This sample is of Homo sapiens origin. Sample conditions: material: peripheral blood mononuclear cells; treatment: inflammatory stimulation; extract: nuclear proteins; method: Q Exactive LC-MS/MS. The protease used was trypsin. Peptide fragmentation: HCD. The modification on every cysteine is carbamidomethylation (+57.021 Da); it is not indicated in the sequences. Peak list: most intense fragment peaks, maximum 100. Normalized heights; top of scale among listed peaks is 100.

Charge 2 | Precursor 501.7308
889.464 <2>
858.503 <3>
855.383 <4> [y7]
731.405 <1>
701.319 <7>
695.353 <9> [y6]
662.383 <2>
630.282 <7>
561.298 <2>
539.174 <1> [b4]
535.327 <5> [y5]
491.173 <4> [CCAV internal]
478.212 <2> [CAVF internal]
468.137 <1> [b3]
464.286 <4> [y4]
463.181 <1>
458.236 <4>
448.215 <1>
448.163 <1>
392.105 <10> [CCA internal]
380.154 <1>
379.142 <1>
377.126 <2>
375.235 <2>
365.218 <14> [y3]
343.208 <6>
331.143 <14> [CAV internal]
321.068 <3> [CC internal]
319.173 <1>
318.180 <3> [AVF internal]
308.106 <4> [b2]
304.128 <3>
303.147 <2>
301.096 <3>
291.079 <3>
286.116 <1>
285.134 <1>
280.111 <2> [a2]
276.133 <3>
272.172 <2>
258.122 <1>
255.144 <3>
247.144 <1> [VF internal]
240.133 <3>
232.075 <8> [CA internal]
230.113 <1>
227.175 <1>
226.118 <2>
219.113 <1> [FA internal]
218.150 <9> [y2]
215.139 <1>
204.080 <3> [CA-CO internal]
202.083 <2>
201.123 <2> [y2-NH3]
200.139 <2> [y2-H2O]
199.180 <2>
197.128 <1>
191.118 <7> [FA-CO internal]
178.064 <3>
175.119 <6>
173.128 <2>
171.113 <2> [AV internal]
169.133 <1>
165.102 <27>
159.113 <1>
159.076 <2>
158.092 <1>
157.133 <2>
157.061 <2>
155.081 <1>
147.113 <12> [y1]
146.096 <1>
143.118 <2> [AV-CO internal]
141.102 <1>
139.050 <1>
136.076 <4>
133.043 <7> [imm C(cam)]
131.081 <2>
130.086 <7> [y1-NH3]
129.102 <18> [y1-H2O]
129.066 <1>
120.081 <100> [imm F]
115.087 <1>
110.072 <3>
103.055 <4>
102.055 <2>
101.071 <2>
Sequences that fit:
* FCCAVFAK (99%)
Intensity explained: 64%
Cleavages seen: 7 of 7
Precursor neutral mass: 1001.447 Da
Residues the ladder does not order: none